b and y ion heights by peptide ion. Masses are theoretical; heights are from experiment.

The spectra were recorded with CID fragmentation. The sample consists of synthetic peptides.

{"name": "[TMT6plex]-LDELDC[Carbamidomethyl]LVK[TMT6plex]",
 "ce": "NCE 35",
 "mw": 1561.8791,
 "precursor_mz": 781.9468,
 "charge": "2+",
 "m_z": [343.254,376.276,458.281,475.344,587.324,588.428,700.408,748.459,815.435,863.486,975.465,976.570,1088.550,1105.612,1187.618,1220.639],
 "abundance": [13,46,58,19,31,15,16,96,100,23,13,25,24,41,33,21],
 "annotation": ["b1","y1","b2","y2","b3","y3","b4","y4","b5","y5","b6","y6","b7","y7","b8","y8"]}

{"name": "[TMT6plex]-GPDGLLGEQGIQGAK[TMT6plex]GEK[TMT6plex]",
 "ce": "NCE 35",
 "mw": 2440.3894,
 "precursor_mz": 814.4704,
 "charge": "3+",
 "m_z": [287.192,376.276,460.302,495.821,499.271,505.318,524.332,556.293,562.340,588.361,644.903,669.377,673.414,737.443,782.461,801.964,830.475,839.482,887.017,919.598,940.536,943.559,968.525,972.070,990.635,1033.568,1047.656,1078.110,1096.584,1153.605,1175.715,1266.689,1288.799,1345.820,1394.748,1451.769,1473.879,1522.806,1659.943],
 "abundance": [5,14,5,5,88,2,19,5,19,14,6,18,14,28,24,4,15,6,20,9,12,2,18,100,5,14,20,8,7,11,11,8,1,4,6,1,1,2,2],
 "annotation": ["b1","y1","y4(2+)","y5(2+)","b3","y2","y6(2+)","b4","y3","y7(2+)","y8(2+)","b5","y9(2+)","y10(2+)","b6","y11(2+)","y12(2+)","b7","y13(2+)","y4","b15(2+)","y14(2+)","b8","y15(2+)","y5","b17(2+)","y6","y17(2+)","b9","b10","y7","b11","y8","y9","b12","b13","y10","b14","y12"]}

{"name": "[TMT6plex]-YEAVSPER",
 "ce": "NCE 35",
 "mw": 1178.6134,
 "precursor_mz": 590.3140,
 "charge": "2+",
 "m_z": [175.119,244.627,294.161,304.162,393.234,394.201,401.214,488.246,522.276,587.315,593.313,658.352,692.382,779.414,787.394,876.466,1005.509],
 "abundance": [21,3,2,3,30,8,15,25,86,1,13,67,77,100,45,1,88],
 "annotation": ["y1","y4(2+)","y5(2+)","y2","b1","y7(2+)","y3","y4","b2","y5","b3","y6","b4","b5","y7","b6","b7"]}

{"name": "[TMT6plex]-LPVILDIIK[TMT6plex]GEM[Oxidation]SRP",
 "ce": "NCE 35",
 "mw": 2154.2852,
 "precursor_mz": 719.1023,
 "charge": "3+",
 "m_z": [343.254,638.368,652.460,692.303,732.502,825.534,880.570,907.026],
 "abundance": [31,77,8,15,15,23,54,100],
 "annotation": ["b1","y9(2+)","b4","y6","b9(2+)","b11(2+)","b6","y14(2+)"]}

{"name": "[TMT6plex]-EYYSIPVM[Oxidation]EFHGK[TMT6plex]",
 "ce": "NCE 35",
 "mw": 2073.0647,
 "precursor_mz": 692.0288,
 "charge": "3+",
 "m_z": [285.682,359.213,376.276,423.737,433.297,497.255,522.276,570.356,595.315,651.858,685.339,717.424,772.371,776.905,821.395,846.467,849.905,858.437,885.456,993.503,1081.577,1189.624,1228.612,1357.655,1504.723],
 "abundance": [21,18,21,6,79,12,6,64,55,6,3,18,27,6,27,12,6,12,100,6,18,6,9,6,6],
 "annotation": ["y3(2+)","b1","y1","y5(2+)","y2","y6(2+)","b2","y3","y8(2+)","y9(2+)","b3","y4","b4","y11(2+)","b11(2+)","y5","b12(2+)","y12(2+)","b5","y6","b7","y8","b8","b9","b10"]}

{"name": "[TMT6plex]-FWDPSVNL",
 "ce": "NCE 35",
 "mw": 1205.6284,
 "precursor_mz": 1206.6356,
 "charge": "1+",
 "m_z": [377.239,529.298,563.318,678.345,775.398,862.430,961.498,1075.541],
 "abundance": [5,3,9,100,1,9,20,16],
 "annotation": ["b1","y5","b2","b3","b4","b5","b6","b7"]}

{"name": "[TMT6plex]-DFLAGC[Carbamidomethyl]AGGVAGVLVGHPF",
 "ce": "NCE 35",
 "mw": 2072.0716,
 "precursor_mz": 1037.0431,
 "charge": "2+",
 "m_z": [345.197,400.198,457.219,492.266,555.309,556.288,605.350,669.372,670.843,676.387,733.408,768.440,825.462,893.439,896.499,905.977,954.504,964.476,995.567,1021.497,1052.589,1078.519,1109.610,1177.587,1180.647,1248.624,1305.646,1340.678,1397.699,1404.714,1468.737,1517.798,1581.821,1616.867,1673.888,1728.889,1810.947],
 "abundance": [9,2,6,12,2,9,30,9,5,23,16,3,12,24,18,100,17,31,9,9,2,33,8,42,11,32,19,3,14,56,19,38,3,56,53,5,6],
 "annotation": ["b1","y3","y4","b2","y12(2+)","y5","b3","y6","y14(2+)","b4","b5","y7","y8","b6","y9","b17(2+)","b18(2+)","b7","y10","b8","y11","b9","y12","b10","y13","b11","b12","y14","y15","b13","y16","b14","y17","b15","b16","y18","b17"]}

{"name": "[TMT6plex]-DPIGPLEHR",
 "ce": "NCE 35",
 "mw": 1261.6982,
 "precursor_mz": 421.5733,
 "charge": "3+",
 "m_z": [156.593,175.119,221.114,277.656,312.178,326.182,345.197,354.693,441.220,442.250,459.761,544.801,554.305,555.334,612.355,651.357,708.379,709.408,822.492,951.535],
 "abundance": [3,6,1,7,15,91,40,100,30,44,54,7,23,72,64,20,37,15,1,2],
 "annotation": ["y2(2+)","y1","y3(2+)","y4(2+)","y2","y5(2+)","b1","y6(2+)","y3","b2","y8(2+)","b8(2+)","y4","b3","b4","y5","y6","b5","b6","b7"]}

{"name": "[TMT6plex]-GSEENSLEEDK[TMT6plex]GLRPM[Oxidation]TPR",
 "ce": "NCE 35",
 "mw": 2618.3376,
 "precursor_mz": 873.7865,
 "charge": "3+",
 "m_z": [650.890,708.403,773.409,833.384,838.923,1002.026,1319.580],
 "abundance": [80,10,10,20,100,20,40],
 "annotation": ["y9(2+)","y10(2+)","y6","b6","b11(2+)","b14(2+)","b10"]}

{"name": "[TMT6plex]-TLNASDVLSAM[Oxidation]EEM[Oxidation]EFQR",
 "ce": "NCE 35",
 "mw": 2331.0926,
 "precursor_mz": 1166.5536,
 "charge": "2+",
 "m_z": [331.218,444.302,450.246,558.345,579.289,629.382,716.414,726.324,831.441,855.367,930.509,944.906,984.409,1043.593,1130.625,1131.445,1201.663,1202.482,1289.514,1348.698,1402.598,1477.741,1501.666,1606.783,1616.693,1703.725,1753.819,1774.762,1882.861,1888.805],
 "abundance": [4,6,11,18,4,12,11,9,100,14,32,2,6,45,20,15,11,11,24,9,15,14,40,6,6,9,2,4,5,4],
 "annotation": ["b1","b2","y3","b3","y4","b4","b5","y5","b6","y6","b7","y16(2+)","y7","b8","b9","y8","b10","y9","y10","b11","y11","b12","y12","b13","y13","y14","b14","y15","b15","y16"]}

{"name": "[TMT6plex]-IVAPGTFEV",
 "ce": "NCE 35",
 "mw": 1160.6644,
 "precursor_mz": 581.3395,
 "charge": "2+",
 "m_z": [247.129,343.254,394.197,442.323,495.245,513.360,552.266,649.319,667.434,720.356,768.482,819.425,915.550,1044.593],
 "abundance": [7,3,11,20,1,100,3,62,1,16,30,1,30,3],
 "annotation": ["y2","b1","y3","b2","y4","b3","y5","y6","b5","y7","b6","y8","b7","b8"]}